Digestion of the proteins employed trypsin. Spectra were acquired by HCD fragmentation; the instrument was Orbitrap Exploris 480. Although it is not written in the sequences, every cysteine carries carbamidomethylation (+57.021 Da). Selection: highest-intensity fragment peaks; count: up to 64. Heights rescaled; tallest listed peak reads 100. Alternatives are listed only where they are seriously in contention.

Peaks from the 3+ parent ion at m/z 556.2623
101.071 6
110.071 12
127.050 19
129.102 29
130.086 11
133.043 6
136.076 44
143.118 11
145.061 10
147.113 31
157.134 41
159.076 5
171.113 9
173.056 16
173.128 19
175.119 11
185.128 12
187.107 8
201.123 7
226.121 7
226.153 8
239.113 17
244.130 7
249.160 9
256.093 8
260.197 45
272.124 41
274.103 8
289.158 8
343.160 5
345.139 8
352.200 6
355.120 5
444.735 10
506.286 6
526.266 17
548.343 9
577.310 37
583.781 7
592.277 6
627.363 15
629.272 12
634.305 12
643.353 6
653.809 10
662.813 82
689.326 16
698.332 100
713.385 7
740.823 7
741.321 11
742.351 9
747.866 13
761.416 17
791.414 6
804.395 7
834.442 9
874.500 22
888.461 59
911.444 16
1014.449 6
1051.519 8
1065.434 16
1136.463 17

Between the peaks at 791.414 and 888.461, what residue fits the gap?
That is a gap of 97.047, so it matches proline (P) (residue mass 97.053).

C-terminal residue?
That is lysine (K).

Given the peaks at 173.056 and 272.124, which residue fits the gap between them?
Observed difference: 99.068. Matching residue: valine (V). Residue mass: 99.068.

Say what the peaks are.
- y1, 147.11
- y2, 260.20
- y5, 592.28
- y7, 791.41
- y8, 888.46
- y8(2+), 444.74
- y9, 1051.52
- y9(2+), 526.27
- y10(2+), 583.78
- y11(2+), 634.31
- y12(2+), 662.81
- y13(2+), 698.33
- y14(2+), 747.87
- b2, 173.06
- b3, 272.12
- b4, 343.16
- y1-H2O, 129.10
- y1-NH3, 130.09
- y12-H2O(2+), 653.81
- y13-H2O(2+), 689.33
- a2, 145.06
- a3, 244.13
- VA-CO internal, 143.12
- GT internal, 159.08
- VA internal, 171.11
- PK internal, 226.15
- GTD-H2O internal, 256.09
- GTD internal, 274.10
- AGTD internal, 345.14
- PKACGD internal, 629.27
- immonium C(cam), 133.04
- immonium Y, 136.08

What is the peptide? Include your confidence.
GDVAGTDYPKACGDLK, 0.99

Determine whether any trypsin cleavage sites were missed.
Cleavage was missed after K10, for a total of 1.

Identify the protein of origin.
DUF4988 domain-containing protein (DWX27_08200, A0A412P9Z9, Bacteroides intestinalis), residues 510 to 525; the same sequence is also encoded elsewhere (other genes: 3).

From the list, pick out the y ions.
y1, y2, y5, y7, y8, y9, y10, y11, y12, y13 and y14.

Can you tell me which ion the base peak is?
Ion y13(2+) is the peak at m/z 698.332: the last 13 residues (AGTDYPKACGDLK), charge 2+.